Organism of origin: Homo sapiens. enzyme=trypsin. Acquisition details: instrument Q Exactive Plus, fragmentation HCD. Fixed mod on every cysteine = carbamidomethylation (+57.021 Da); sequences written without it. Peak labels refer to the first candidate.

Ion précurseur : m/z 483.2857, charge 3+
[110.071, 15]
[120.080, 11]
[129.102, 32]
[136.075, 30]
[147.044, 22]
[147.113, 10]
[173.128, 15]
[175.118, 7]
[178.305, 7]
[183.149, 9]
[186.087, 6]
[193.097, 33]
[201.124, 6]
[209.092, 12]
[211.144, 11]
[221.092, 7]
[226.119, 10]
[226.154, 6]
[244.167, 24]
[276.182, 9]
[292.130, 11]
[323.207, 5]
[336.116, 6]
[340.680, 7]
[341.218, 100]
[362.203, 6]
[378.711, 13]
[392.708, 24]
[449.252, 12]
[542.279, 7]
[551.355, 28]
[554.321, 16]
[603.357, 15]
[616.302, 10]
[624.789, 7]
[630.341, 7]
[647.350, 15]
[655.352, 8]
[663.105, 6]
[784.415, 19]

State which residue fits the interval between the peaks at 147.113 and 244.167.
Spacing 97.054 -> proline (P), residue mass 97.053.

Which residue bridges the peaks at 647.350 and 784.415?
Measured gap 137.065 versus residue mass 137.059: a match to histidine (H).

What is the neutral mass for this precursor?
Taking the proton mass 1.00728 off the m/z and then multiplying by 3 gives 1446.835 Da.

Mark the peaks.
y3 341.218
y1-H2O 129.102
imm. Y 136.075
y5 551.355
y2 244.167
b6++ 392.708
b6 784.415
b9++ 554.321
b5 647.350
y10++ 603.357
imm. H 110.071
b7++ 449.252
internal-IP 211.144
internal-YQ 292.130
y1 147.113
b2-NH3 226.119
internal-IP-CO 183.149
y5++ 276.182
y2-H2O 226.154
y3-H2O 323.207

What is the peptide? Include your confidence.
NKYQIHIPLPPK - high

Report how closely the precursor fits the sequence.
Taking 483.2855 as the calculated m/z, the error equals +0.4 ppm.

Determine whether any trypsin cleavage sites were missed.
Yes, 1; the enzyme did not cut after K2.

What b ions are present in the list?
b5, b6, b7 and b9.

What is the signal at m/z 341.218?
m/z 341.218 is assigned as y3, that is, the last 3 residues (PPK), charge 1+.